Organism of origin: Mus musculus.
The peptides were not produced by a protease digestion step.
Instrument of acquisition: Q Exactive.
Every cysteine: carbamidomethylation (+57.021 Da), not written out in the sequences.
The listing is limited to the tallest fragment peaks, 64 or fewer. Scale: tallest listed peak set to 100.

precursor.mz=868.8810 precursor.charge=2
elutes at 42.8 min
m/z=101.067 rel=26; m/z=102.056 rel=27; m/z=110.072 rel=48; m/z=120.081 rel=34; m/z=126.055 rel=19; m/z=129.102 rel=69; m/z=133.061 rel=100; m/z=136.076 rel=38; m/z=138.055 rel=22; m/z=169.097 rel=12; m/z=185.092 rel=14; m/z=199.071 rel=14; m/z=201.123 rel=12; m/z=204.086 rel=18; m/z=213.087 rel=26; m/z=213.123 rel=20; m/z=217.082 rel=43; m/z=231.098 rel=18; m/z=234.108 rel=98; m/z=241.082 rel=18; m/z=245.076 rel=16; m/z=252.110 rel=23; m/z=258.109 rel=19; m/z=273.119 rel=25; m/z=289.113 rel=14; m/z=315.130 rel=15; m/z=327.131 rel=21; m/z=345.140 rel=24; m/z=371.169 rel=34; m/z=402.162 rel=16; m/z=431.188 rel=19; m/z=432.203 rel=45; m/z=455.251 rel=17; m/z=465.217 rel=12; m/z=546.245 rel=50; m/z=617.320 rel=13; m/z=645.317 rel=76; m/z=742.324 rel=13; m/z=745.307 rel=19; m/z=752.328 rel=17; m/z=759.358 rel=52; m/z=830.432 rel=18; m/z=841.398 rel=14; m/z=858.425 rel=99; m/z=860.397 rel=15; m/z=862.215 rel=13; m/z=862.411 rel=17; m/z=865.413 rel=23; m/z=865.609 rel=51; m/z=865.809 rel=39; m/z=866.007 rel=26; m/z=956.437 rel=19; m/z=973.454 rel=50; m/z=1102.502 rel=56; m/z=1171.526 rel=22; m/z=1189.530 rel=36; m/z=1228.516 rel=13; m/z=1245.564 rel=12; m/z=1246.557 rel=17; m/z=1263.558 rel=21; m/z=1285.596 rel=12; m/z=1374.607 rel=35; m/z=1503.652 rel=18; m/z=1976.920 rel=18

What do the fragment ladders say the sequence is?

Precursor (2+) at m/z 868.8810: neutral mass 1735.747 Da.

Series: b; read from: N-terminus; start: a proton (1.007):
b(n) 432.203: +431.196 = an unassigned stretch
b(n) 546.245: +114.042 = N
b(n) 645.317: +99.072 = V
b(n) 759.358: +114.041 = N
b(n) 858.425: +99.067 = V
b(n) 973.454: +115.029 = D
b(n) 1102.502: +129.048 = E
b(n) 1189.530: +87.028 = S
b(n) 1246.557: +57.027 = G
b(n) 1374.607: +128.050 = Q
b(n) 1503.652: +129.045 = E
Spacing between the final b ion and MH+ minus water: 215.09 = tentatively N + T, or Q + S, order unknown

Together the steps give [gap 431.196]NVNVDESGQE[gap 215.09], with each open stretch written as its mass.

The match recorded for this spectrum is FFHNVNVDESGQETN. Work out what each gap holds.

FFH accounts for the 431.196 gap (calc. 431.196).
TN accounts for the 215.09 gap (calc. 215.091).
The peptide's calculated mass is 1735.744 Da.

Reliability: very high, 99%
Matched peaks:
133.061 → y1
234.108 → y2
432.203 → b3
546.245 → b4
645.317 → b5
759.358 → b6
858.425 → b7
973.454 → b8
1102.502 → b9
1189.530 → b10
1246.557 → b11
1374.607 → b12
1503.652 → b13
752.328 → b13++
217.082 → y2-NH3
345.140 → y3-H2O
742.324 → b6-NH3
841.398 → b7-NH3
956.437 → b8-NH3
1171.526 → b10-H2O
617.320 → a5
830.432 → a7
213.087 → internal ET-H2O
231.098 → internal ET
245.076 → internal DE
252.110 → internal HN
258.109 → internal QE
273.119 → internal SGQ
315.130 → internal GQE
402.162 → internal ESGQ
465.217 → internal HNVN
102.056 → imm. E
110.072 → imm. H
120.081 → imm. F